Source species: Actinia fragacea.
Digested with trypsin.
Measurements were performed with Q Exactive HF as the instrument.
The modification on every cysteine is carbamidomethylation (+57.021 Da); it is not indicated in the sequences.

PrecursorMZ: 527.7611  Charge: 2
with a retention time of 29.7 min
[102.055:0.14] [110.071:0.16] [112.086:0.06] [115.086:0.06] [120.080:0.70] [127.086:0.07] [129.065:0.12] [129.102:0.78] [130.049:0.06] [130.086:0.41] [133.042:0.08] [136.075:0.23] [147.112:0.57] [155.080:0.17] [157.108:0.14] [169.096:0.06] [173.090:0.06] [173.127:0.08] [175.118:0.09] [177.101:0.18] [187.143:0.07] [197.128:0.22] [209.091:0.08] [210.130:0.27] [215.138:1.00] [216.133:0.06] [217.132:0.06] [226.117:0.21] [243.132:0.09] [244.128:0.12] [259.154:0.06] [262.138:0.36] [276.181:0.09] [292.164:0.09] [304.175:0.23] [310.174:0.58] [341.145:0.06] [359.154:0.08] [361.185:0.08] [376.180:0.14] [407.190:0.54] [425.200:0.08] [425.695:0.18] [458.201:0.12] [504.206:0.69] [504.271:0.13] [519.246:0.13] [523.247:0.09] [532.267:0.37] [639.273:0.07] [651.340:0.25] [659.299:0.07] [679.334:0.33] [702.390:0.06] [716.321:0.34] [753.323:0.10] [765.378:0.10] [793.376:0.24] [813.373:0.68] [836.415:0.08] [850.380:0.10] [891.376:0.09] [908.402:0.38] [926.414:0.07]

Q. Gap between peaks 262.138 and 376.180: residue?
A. For a gap of 114.042, the match is asparagine (N), with residue mass 114.043.

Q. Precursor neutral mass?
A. From (m/z − 1.00728) × 2 we get 1053.508 Da.

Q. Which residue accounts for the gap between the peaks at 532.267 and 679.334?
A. Here the gap is 147.067, a match for phenylalanine (F) with its residue mass of 147.068.

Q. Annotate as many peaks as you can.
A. imm. R-17 (112.086), imm. F (120.080), y1-18 (129.102), y1-17 (130.086), y1 (147.112), y2-18 (244.128), y2 (262.138), a2 (276.181), b2 (304.175), y3-17 (359.154), y3 (376.180), a4 (504.271), precursor-17^2 (519.246), y4 (523.247), b4 (532.267), a5 (651.340), b5 (679.334), a6 (765.378), b6 (793.376), b7-17 (891.376), b7 (908.402)

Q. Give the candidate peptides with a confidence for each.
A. RFPMFNDK
Conf.: confident

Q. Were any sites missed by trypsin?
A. 1 left uncut: after R1.

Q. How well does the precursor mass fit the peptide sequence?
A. Theoretical m/z = 527.7606, thus error = +1.0 ppm.